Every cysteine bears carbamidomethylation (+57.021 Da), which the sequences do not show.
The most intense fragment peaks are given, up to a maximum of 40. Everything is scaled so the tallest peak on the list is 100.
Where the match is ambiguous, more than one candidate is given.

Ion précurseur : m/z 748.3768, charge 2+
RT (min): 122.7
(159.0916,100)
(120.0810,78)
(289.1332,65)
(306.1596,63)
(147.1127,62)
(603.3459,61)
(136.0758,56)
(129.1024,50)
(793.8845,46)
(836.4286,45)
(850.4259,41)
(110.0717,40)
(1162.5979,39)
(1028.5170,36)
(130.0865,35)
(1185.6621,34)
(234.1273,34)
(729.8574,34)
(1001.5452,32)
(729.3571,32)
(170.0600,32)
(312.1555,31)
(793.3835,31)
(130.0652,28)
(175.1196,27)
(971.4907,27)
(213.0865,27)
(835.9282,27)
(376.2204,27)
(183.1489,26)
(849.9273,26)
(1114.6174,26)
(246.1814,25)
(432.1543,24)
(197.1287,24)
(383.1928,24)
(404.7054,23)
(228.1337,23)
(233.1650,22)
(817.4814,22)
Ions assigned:
mz,ion
147.1127,y1 +K
376.2204,y3 +TQ
603.3459,y6 +GGL
817.4814,y8 +TI
1162.5979,y11 +DET
129.1024,y1-H2O
130.0865,y1-NH3
306.1596,a2
228.1337,internal IGG
120.0810,imm F
159.0916,imm W
Top hit: WFDETTIGGLTQK (good, 90%)
Elemental formula: C68H102N16O22; Monoisotopic mass: 1494.7355 Da; Cleavages seen: 5 of 12; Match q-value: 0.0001; Protein: Multidrug resistance protein pgp-3 (pgp-3, P34713); Protein positions: 146-158; Organism: Caenorhabditis elegans

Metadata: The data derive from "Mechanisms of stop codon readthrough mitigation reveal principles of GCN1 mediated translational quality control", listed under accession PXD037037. Species in the dataset: Caenorhabditis elegans and Homo sapiens. The enzyme used for digestion was trypsin. Spectra from Q Exactive HF, fragmentation method HCD.